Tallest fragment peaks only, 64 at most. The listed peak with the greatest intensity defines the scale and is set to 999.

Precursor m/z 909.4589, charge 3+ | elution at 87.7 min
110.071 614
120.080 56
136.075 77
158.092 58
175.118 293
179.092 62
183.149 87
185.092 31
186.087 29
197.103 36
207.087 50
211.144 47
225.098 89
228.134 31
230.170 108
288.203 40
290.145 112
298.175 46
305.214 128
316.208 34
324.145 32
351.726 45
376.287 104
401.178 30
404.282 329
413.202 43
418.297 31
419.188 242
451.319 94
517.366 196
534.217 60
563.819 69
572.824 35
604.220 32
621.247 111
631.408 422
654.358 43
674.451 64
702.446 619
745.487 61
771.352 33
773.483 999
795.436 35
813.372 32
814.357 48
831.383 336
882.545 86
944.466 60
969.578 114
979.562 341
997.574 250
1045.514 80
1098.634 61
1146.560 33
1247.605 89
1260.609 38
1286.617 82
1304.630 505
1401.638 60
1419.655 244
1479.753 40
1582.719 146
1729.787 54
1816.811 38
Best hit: [TMTpro]-VINAAHSFYN[Deamidated]GTTTLPISDEDR (prob. 0.99)
Mods: a TMTpro tag on the N-terminus and deamidation on N10
Theoretical neutral mass: 2725.3520 Da
Precursor mass error: +1.1 ppm
Share of listed intensity explained: 91%
Cleavages seen: 20 of 21
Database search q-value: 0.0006
Protein: GMP synthase [glutamine-hydrolyzing] (Gmps, Q3THK7)
Residues: 296-317
Precursor neutral mass: 2725.355 Da
Order not fixed by the main ion series: P16-I17
Annotated peaks: 110.07 -> imm(H), 120.08 -> imm(F), 136.08 -> imm(Y), 158.09 -> y1-NH3, 175.12 -> y1, 183.15 -> internal LP-CO, 186.09 -> internal NA, 197.10 -> internal HS-CO, 207.09 -> internal HS-H2O, 211.14 -> internal LP, 225.10 -> internal HS, 228.13 -> internal IN, 290.15 -> y2, 298.18 -> internal PIS, 305.21 -> intact tag, 376.29 -> a1, 401.18 -> y3-H2O, 404.28 -> b1, 413.20 -> internal PISD, 419.19 -> y3, 517.37 -> b2, 534.22 -> y4, 563.82 -> b8-H2O++, 572.82 -> b8++, 604.22 -> y5-NH3, 621.25 -> y5, 631.41 -> b3, 654.36 -> b9++, 674.45 -> a4, 702.45 -> b4, 745.49 -> a5, 773.48 -> b5, 813.37 -> y7-H2O, 814.36 -> y7-NH3, 831.38 -> y7, 944.47 -> y8, 969.58 -> a7, 979.56 -> b7-H2O, 997.57 -> b7, 1045.51 -> y9, 1146.56 -> y10, 1247.61 -> y11, 1286.62 -> y12-H2O, 1304.63 -> y12, 1401.64 -> y13-H2O, 1419.66 -> y13, 1479.75 -> b11, 1582.72 -> y14, 1729.79 -> y15, 1816.81 -> y16

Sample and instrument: Derived from Mus musculus. The sample: material: chondrocytes; extract: total protein (unenriched); fraction: 02. Peptides were produced with trypsin as the protease. Acquisition instrument: Orbitrap Fusion Lumos.